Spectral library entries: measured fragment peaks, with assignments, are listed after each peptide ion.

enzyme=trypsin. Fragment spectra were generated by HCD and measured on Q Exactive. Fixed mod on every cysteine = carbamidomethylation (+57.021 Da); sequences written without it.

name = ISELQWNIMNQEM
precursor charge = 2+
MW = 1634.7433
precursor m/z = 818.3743
peak_mz | norm. int. | assignment
--- | --- | ---
101.071 | 52 | Q immonium
102.056 | 26 | E immonium
104.053 | 46 | M immonium
110.072 | 74 | 
120.081 | 100 | 
129.103 | 45 | 
130.066 | 19 | 
130.087 | 25 | 
132.078 | 19 | 
133.044 | 19 | 
133.062 | 20 | 
136.076 | 90 | 
147.113 | 40 | 
150.059 | 69 | y1
154.050 | 40 | 
159.092 | 33 | W immonium
173.129 | 23 | a2
175.119 | 33 | 
183.113 | 21 | b2-H2O
185.165 | 19 | 
197.129 | 23 | 
201.123 | 54 | b2
213.087 | 28 | 
215.139 | 28 | 
226.083 | 21 | 
228.134 | 23 | 
230.115 | 22 | 
235.075 | 59 | 
242.150 | 39 | 
243.109 | 64 | 
258.109 | 37 | 
261.091 | 70 | y2-H2O
301.131 | 20 | 
301.496 | 25 | 
304.097 | 31 | 
312.155 | 57 | b3-H2O
322.108 | 48 | 
330.167 | 59 | b3
371.193 | 19 | ELQ internal
372.151 | 26 | NQE internal
374.148 | 38 | MNQ internal
389.139 | 34 | 
417.181 | 25 | 
443.253 | 29 | b4
458.228 | 30 | SELQ internal
486.168 | 26 | 
503.189 | 30 | y4-H2O
521.204 | 20 | y4
571.311 | 27 | b5
597.320 | 22 | 
644.305 | 19 | 
677.359 | 22 | 
757.383 | 20 | b6
787.367 | 20 | 
830.432 | 22 | 
871.434 | 37 | b7
873.422 | 24 | 
984.513 | 34 | b8
985.488 | 21 | 
988.455 | 43 | 
1101.548 | 82 | 
1200.614 | 50 | 
1400.737 | 37 | 
1401.722 | 31 | 
How sure: probable

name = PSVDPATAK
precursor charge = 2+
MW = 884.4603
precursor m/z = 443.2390
peak_mz | norm. int. | assignment
--- | --- | ---
101.072 | 10 | 
102.056 | 8 | 
110.072 | 5 | 
129.066 | 13 | 
129.103 | 23 | y1-H2O
130.087 | 18 | y1-NH3
136.077 | 5 | 
141.103 | 11 | 
143.118 | 15 | 
146.092 | 6 | 
147.113 | 32 | y1
157.097 | 14 | a2
159.113 | 9 | 
167.081 | 7 | b2-H2O
169.097 | 17 | 
173.129 | 5 | 
175.119 | 14 | 
183.150 | 100 | 
185.092 | 16 | b2
185.166 | 5 | 
187.108 | 8 | y4-NH3 2+
201.123 | 5 | y2-NH3
211.144 | 27 | 
212.103 | 7 | 
218.150 | 6 | y2
230.114 | 31 | 
231.097 | 5 | 
239.115 | 6 | 
240.097 | 7 | 
240.134 | 4 | 
252.135 | 6 | PAT-H2O internal
258.146 | 9 | 
270.145 | 9 | PAT internal
272.171 | 10 | 
276.155 | 12 | 
283.104 | 11 | 
312.156 | 5 | VDP internal
314.689 | 7 | 
319.198 | 6 | y3
337.152 | 8 | 
337.672 | 26 | 
354.180 | 7 | 
381.178 | 5 | b4-H2O
383.193 | 9 | VDPA internal
387.189 | 5 | 
390.198 | 8 | 
399.189 | 20 | b4
407.709 | 4 | 
432.245 | 6 | 
433.745 | 8 | 
487.289 | 38 | y5
503.284 | 11 | 
506.245 | 14 | 
528.231 | 10 | 
533.231 | 7 | 
577.283 | 10 | 
602.316 | 8 | y6
628.366 | 23 | 
656.324 | 7 | 
674.336 | 98 | 
701.385 | 9 | y7
717.354 | 7 | 
787.419 | 6 | 
788.418 | 32 | y8
How sure: confident

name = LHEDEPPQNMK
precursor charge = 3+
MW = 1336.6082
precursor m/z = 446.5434
peak_mz | norm. int. | assignment
--- | --- | ---
102.056 | 9 | E immonium
104.054 | 2 | M immonium
106.051 | 5 | 
110.072 | 9 | H immonium
129.103 | 8 | y1-H2O
130.050 | 2 | 
130.087 | 5 | y1-NH3
147.113 | 9 | y1
166.062 | 2 | 
173.092 | 2 | 
175.120 | 2 | 
187.108 | 14 | 
189.160 | 5 | 
201.124 | 37 | 
219.134 | 56 | 
219.159 | 2 | 
223.155 | 4 | a2
226.119 | 7 | 
229.119 | 100 | 
234.124 | 6 | 
243.109 | 2 | 
243.134 | 2 | 
247.112 | 9 | 
251.151 | 25 | b2
263.108 | 9 | 
278.154 | 2 | y2
298.638 | 2 | 
303.630 | 2 | b5-H2O 2+
309.158 | 4 | y5 2+
312.155 | 2 | 
329.155 | 4 | 
330.165 | 4 | 
338.159 | 6 | 
340.162 | 11 | PQN internal
342.204 | 13 | 
348.176 | 2 | 
357.685 | 10 | y6 2+
359.030 | 2 | 
360.030 | 8 | 
361.029 | 2 | 
364.126 | 2 | HED-H2O internal
380.194 | 6 | b3
382.137 | 5 | HED internal
392.196 | 14 | y3
429.236 | 18 | 
437.214 | 2 | PPQN internal
443.208 | 2 | 
471.204 | 4 | y8-NH3 2+
477.213 | 4 | b4-H2O
495.220 | 19 | b4
502.247 | 6 | y4-H2O
503.232 | 12 | y4-NH3
511.180 | 6 | HEDE internal
520.254 | 8 | y4
521.165 | 6 | 
539.172 | 4 | 
578.263 | 2 | 
582.271 | 7 | 
596.267 | 9 | a5
606.252 | 8 | b5-H2O
617.308 | 59 | y5
617.424 | 2 | 
624.263 | 30 | b5
714.357 | 8 | y6
How sure: confident